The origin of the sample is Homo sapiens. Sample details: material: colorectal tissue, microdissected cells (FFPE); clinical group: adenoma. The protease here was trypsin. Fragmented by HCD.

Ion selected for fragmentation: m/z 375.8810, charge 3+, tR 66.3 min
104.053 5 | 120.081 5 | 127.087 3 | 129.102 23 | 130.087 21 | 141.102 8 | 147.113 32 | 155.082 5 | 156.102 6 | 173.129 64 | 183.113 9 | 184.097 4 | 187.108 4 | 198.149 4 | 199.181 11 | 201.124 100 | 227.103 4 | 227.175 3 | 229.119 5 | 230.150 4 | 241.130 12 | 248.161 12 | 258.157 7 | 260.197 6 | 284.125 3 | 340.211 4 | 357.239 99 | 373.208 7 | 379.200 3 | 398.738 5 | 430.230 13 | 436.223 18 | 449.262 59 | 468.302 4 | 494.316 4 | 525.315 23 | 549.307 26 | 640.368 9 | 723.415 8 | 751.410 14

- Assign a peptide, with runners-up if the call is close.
  DLTRPLGPEK
Match probability: 99%

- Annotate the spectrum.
  y1-H2O (129.10); y1-NH3 (130.09); y1 (147.11); y3++ (187.11); a2 (201.12); b2 (229.12); internal GPE (284.13); y3 (373.21); y7++ (398.74); y4 (430.23); y8++ (449.26); y6 (640.37)